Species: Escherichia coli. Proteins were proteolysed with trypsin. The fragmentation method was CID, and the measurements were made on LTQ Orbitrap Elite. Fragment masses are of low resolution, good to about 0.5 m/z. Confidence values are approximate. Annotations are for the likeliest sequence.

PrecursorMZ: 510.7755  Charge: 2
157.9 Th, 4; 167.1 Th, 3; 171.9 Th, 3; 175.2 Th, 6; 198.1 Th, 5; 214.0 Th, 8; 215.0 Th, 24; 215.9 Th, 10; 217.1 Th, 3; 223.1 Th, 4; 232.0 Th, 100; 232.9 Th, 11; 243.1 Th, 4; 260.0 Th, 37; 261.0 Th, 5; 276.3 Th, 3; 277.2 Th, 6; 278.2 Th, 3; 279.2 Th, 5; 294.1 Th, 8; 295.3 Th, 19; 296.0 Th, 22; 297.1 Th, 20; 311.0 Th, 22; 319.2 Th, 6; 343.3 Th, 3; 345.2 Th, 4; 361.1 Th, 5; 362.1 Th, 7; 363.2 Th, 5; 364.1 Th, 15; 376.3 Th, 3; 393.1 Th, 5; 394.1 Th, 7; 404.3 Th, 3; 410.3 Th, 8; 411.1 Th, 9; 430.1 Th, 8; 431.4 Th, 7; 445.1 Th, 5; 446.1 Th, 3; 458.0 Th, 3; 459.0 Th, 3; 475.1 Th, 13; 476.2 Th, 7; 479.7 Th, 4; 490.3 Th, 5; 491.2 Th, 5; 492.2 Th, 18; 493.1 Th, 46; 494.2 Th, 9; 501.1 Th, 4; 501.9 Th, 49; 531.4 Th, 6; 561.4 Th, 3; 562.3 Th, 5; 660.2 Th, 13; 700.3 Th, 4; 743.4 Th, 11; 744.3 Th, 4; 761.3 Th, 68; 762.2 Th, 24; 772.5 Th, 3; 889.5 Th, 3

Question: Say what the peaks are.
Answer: a2 at 232.0, b2-NH3 at 243.1, b2 at 260.0, b5 2+ at 296.0, b3 at 361.1, y4 at 430.1, b4 at 490.3, precursor-H2O 2+ at 501.9, y6 at 660.2, y7-H2O at 743.4, y7 at 761.3, y7 isotope at 762.2, y8 at 889.5

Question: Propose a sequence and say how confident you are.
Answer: MKTETPSVK - 98%

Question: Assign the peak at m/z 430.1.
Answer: m/z 430.1: y4, the last 4 residues (PSVK), charge 1+.